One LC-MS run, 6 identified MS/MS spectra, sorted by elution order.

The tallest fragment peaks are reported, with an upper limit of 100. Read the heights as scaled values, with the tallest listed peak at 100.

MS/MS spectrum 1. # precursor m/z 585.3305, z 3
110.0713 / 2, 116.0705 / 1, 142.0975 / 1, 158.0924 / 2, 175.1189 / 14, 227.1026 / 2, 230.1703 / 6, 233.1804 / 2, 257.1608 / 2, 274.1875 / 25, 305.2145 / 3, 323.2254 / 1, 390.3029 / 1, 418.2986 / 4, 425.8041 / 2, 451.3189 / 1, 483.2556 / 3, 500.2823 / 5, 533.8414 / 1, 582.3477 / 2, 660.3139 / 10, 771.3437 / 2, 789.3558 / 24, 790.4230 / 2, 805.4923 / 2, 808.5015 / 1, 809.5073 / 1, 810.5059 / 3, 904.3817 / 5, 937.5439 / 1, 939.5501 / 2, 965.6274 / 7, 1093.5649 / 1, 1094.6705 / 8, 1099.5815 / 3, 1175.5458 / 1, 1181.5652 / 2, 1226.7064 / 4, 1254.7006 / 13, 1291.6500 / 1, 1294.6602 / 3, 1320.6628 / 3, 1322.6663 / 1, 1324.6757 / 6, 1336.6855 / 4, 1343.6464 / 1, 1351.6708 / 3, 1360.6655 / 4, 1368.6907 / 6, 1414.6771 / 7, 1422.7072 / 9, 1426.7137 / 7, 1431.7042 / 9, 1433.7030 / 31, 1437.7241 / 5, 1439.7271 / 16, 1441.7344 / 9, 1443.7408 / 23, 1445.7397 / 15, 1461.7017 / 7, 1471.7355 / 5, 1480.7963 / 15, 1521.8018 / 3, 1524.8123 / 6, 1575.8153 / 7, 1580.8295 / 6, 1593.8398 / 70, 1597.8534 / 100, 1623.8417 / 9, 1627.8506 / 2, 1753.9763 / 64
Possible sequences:
#1 (tmtpro)-LK(tmtpro)DEC(cam)PEVR (confident, 99%)
Cleavages seen: 7 of 8 | Precursor neutral mass: 1752.970 Da | Termini: one end was not made by the enzyme
Labelled peaks: 158.09: y1-NH3, 175.12: y1, 257.16: y2-NH3, 274.19: y2, 305.21: intact tag, 390.30: a1, 418.30: b1, 425.80: b2^2+, 483.26: y4-NH3, 500.28: y4, 660.31: y5, 771.34: y6-H2O, 789.36: y6, 904.38: y7, 965.63: b3, 1094.67: b4, 1226.71: a5, 1254.70: b5, 1336.69: y8, 1480.80: b7, 1753.98: p

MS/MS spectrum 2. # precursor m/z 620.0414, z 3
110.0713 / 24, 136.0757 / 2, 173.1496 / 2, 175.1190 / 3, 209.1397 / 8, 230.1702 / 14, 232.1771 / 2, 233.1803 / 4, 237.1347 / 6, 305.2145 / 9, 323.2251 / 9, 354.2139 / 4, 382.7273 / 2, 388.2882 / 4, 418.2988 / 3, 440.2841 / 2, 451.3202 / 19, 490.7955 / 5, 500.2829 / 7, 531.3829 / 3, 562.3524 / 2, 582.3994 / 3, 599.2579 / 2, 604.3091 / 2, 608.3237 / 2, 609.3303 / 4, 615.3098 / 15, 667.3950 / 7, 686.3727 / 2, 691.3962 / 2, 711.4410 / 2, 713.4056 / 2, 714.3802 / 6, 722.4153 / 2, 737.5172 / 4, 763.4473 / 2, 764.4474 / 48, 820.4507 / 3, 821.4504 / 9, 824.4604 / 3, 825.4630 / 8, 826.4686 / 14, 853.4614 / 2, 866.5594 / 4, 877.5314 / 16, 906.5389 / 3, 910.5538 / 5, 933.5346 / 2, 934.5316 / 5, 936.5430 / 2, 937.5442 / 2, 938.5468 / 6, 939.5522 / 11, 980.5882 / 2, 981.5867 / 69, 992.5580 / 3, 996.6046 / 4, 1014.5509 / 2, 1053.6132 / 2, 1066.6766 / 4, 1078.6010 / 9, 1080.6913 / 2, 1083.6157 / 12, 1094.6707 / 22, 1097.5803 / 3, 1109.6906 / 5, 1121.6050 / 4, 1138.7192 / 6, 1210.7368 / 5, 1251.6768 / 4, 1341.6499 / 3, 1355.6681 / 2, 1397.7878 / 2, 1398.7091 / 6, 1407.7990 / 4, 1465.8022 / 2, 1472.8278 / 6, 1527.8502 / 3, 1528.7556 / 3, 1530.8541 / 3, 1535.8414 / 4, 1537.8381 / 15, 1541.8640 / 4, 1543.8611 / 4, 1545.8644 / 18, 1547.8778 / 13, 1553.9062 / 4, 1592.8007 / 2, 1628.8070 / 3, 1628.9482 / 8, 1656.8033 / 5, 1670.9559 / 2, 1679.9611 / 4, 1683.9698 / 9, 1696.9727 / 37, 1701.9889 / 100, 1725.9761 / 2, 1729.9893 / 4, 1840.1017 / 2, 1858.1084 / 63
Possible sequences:
#1 (tmtpro)-K(tmtpro)EDIPSEK(tmtpro) (confident, 99%)
Cleavages seen: 6 of 7 | Precursor neutral mass: 1857.102 Da | Termini: one end was not made by the enzyme
Labelled peaks: 305.21: intact tag, 382.73: y4^2+, 451.32: y1, 562.35: y2-H2O, 667.40: y3, 737.52: b1, 764.45: y4, 866.56: b2, 877.53: y5, 981.59: b3, 992.56: y6, 1066.68: a4, 1094.67: b4, 1121.61: y7, 1407.80: b7, 1858.11: p

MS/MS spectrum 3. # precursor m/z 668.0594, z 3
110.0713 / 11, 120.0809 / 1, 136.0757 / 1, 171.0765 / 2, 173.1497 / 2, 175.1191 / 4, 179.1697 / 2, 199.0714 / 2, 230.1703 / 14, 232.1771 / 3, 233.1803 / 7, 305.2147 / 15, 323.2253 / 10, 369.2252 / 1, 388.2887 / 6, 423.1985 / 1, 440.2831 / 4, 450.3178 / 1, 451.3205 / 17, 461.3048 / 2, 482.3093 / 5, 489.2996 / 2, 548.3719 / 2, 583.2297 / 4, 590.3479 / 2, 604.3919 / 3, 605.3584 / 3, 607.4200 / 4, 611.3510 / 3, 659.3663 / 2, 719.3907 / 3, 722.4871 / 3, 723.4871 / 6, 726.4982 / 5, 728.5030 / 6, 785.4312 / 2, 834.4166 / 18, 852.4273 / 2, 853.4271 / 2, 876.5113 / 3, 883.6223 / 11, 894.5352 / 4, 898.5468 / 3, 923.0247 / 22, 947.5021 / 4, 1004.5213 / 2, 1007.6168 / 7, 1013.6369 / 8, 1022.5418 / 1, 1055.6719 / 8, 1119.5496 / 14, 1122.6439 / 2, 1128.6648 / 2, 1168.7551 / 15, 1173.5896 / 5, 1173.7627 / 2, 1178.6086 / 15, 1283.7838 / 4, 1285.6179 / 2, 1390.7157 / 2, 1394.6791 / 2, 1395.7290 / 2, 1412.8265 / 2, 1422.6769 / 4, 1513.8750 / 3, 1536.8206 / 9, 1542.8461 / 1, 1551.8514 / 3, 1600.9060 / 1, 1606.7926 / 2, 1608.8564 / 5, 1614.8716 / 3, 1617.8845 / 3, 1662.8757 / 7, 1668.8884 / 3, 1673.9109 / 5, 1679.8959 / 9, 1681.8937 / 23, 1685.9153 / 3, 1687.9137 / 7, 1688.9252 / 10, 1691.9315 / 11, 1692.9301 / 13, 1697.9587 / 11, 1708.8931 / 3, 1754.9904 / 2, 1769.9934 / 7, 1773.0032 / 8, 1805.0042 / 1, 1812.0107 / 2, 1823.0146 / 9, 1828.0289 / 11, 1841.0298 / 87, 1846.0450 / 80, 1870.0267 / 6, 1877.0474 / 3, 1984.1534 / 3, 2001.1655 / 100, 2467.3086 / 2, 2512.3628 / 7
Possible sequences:
#1 (tmtpro)-PSTEDLGDK(tmtpro)K(tmtpro) (fairly confident, 90%)
Cleavages seen: 9 of 9 | Precursor neutral mass: 2001.156 Da
Labelled peaks: 305.21: intact tag, 451.32: y1, 461.30: a2, 489.30: b2, 590.35: b3, 719.39: b4, 834.42: b5, 883.62: y2, 947.50: b6, 1004.52: b7, 1055.67: y4, 1119.55: b8, 1168.76: y5, 1283.78: y6, 1412.83: y7, 1513.88: y8, 1551.85: b9, 1600.91: y9

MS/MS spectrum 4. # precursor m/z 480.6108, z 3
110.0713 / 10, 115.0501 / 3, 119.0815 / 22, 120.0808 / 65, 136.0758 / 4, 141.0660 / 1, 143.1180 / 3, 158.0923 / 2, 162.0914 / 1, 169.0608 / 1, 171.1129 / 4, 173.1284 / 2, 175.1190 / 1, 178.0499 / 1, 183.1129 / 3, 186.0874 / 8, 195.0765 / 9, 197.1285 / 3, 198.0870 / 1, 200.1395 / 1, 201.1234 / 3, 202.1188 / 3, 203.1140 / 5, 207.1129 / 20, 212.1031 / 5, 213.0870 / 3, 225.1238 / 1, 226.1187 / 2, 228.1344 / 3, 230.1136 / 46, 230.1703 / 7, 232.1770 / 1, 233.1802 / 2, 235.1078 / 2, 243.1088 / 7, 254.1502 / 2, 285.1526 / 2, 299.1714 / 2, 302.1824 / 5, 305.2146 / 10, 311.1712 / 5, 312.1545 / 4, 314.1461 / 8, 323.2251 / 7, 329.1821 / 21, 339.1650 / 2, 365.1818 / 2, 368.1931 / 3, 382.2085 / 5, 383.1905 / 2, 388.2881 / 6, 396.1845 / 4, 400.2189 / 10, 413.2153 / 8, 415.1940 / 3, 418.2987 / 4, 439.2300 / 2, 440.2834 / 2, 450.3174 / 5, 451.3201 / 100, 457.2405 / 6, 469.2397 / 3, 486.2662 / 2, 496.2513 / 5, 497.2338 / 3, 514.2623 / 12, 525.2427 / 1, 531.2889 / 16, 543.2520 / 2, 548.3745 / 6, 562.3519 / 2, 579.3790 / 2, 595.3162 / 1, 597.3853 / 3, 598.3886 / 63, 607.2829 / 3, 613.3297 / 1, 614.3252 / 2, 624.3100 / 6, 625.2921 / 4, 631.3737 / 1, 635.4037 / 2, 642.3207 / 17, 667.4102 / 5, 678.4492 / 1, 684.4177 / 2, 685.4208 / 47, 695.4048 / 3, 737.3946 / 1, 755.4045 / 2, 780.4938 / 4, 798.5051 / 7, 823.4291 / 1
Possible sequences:
#1 TQVAGGQLSFK(tmtpro) (confident, 99%)
Cleavages seen: 9 of 10 | Precursor neutral mass: 1438.811 Da
Labelled peaks: 115.05: int(GG), 120.08: imm(F), 143.12: int(VA-CO), 158.09: int(GQ-CO), 171.11: int(VA), 173.13: int(LS-CO), 183.11: int(LS-H2O), 186.09: int(GQ), 200.14: int(QV-CO), 201.12: int(LS), 202.12: a2, 207.11: int(SF-CO), 212.10: b2-H2O, 213.09: b2-NH3, 228.13: int(QV), 230.11: b2, 235.11: int(SF), 243.11: int(GGQ), 299.17: int(QVA), 305.21: intact tag, 311.17: b3-H2O, 312.15: b3-NH3, 314.15: int(AGGQ), 329.18: b3, 382.21: b4-H2O, 383.19: b4-NH3, 400.22: b4, 439.23: b5-H2O, 451.32: y1, 457.24: b5, 486.27: a6, 496.25: b6-H2O, 497.23: b6-NH3, 514.26: b6, 598.39: y2, 614.33: a7, 624.31: b7-H2O, 625.29: b7-NH3, 642.32: b7, 667.41: y3-H2O, 685.42: y3, 737.39: b8-H2O, 755.40: b8, 780.49: y4-H2O, 798.51: y4

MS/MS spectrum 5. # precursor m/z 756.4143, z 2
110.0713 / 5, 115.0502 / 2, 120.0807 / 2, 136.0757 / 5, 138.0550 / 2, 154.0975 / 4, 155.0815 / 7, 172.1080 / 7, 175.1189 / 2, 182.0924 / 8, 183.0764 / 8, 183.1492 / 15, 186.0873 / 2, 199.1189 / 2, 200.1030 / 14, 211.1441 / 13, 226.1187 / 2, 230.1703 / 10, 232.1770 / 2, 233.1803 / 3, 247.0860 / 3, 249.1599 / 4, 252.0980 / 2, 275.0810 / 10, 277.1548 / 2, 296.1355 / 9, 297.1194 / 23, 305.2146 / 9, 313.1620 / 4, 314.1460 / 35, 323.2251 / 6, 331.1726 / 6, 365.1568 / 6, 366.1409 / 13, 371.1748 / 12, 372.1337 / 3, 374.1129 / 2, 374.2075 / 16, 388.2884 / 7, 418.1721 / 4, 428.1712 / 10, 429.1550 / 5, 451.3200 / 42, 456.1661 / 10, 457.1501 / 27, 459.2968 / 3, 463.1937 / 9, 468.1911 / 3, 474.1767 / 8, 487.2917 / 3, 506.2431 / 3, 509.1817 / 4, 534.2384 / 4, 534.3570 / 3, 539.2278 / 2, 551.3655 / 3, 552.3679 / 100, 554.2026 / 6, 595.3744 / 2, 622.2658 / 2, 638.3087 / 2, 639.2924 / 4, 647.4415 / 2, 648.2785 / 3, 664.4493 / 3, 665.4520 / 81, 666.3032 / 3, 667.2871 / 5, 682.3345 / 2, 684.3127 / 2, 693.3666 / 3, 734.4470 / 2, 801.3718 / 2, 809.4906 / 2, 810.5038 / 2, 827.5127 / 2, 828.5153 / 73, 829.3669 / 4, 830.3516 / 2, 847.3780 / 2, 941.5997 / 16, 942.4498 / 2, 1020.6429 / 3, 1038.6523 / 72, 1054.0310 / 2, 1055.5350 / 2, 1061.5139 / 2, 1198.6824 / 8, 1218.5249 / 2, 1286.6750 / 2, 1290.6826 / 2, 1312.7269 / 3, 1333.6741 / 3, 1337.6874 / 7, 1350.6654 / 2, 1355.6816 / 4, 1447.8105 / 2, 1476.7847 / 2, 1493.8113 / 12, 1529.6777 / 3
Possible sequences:
#1 QANC(cam)PLYITK(tmtpro) (confident, 99%)
Cleavages seen: 8 of 9 | Precursor neutral mass: 1510.814 Da
Labelled peaks: 136.08: imm(Y), 172.11: a2, 182.09: b2-H2O, 183.08: b2-NH3, 183.15: int(PL-CO), 186.09: int(AN), 200.10: b2, 211.14: int(PL), 247.09: int(NC(cam)-CO), 249.16: int(LY-CO), 275.08: int(NC(cam)), 277.15: int(LY), 296.14: b3-H2O, 297.12: b3-NH3, 305.21: intact tag, 314.15: b3, 371.17: int(C(cam)PL), 372.13: int(NC(cam)P), 374.21: int(PLY), 451.32: y1, 456.17: b4-H2O, 457.15: b4-NH3, 474.18: b4, 487.29: int(PLYI), 534.24: int(C(cam)PLY), 534.36: y2-H2O, 552.37: y2, 554.20: b5-NH3, 647.44: y3-H2O, 665.45: y3, 666.30: b6-H2O, 667.29: b6-NH3, 684.31: b6, 810.50: y4-H2O, 828.52: y4, 829.37: b7-H2O, 830.35: b7-NH3, 847.38: b7, 941.60: y5, 942.45: b8-H2O, 1020.64: y6-H2O, 1038.65: y6, 1061.51: b9, 1198.68: y7, 1312.73: y8

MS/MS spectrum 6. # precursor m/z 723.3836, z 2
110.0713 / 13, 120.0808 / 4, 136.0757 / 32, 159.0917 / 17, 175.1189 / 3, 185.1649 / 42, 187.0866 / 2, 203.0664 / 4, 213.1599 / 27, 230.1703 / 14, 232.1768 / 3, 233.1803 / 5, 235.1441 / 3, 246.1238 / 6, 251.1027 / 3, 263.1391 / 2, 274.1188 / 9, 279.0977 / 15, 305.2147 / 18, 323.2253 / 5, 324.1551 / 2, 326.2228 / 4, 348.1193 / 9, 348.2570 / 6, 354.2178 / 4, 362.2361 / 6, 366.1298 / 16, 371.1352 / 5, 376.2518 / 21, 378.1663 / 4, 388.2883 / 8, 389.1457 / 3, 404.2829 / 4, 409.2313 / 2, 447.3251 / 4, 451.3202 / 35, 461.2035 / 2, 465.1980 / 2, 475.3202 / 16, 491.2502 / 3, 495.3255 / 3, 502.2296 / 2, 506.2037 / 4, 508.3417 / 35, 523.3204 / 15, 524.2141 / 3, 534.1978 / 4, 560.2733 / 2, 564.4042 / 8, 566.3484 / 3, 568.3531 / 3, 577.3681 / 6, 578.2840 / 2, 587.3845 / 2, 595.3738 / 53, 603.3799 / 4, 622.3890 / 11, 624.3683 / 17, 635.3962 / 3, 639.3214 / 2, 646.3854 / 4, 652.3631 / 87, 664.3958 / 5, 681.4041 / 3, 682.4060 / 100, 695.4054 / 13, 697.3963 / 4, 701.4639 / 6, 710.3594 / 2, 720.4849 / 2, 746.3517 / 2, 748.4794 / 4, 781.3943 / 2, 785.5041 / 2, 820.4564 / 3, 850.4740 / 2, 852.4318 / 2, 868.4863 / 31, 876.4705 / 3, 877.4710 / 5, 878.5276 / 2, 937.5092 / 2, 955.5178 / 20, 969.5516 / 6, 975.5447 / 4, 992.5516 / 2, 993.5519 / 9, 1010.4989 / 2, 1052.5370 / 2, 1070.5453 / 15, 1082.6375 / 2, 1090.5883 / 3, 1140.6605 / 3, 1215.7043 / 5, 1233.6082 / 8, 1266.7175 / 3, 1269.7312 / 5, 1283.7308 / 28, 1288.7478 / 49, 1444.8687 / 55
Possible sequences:
#1 LVYDSWSSGK(tmtpro) (confident, 99%)
Cleavages seen: 8 of 9 | Precursor neutral mass: 1444.753 Da
Labelled peaks: 136.08: imm(Y), 159.09: imm(W), 185.16: a2, 203.07: int(DS), 213.16: b2, 235.14: int(VY-CO), 246.12: int(SW-CO), 251.10: int(YD-CO), 263.14: int(VY), 274.12: int(SW), 279.10: int(YD), 305.21: intact tag, 348.12: int(YDS-H2O), 366.13: int(YDS), 371.14: int(DSW-H2O), 378.17: int(VYD), 389.15: int(DSW), 451.32: y1, 465.20: int(VYDS), 491.25: b4, 508.34: y2, 560.27: b5-H2O, 577.37: y3-H2O, 578.28: b5, 595.37: y3, 664.40: y4-H2O, 682.41: y4, 746.35: b6-H2O, 850.47: y5-H2O, 868.49: y5, 937.51: y6-H2O, 955.52: y6, 1052.54: y7-H2O, 1070.55: y7, 1233.61: y8

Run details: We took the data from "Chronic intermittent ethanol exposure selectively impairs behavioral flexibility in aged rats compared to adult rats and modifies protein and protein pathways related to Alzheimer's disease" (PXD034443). The sample under study is from Rattus norvegicus. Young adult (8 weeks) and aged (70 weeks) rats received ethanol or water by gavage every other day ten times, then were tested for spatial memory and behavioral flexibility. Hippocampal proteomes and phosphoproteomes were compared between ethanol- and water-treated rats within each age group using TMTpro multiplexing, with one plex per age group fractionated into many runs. Conditions of this sample: material: hippocampus; time: young adult (8 weeks old at start); tmt mix: ethanol gavage and water gavage rats; fraction: 1. For digestion, trypsin was used. Instrument | Q Exactive HF.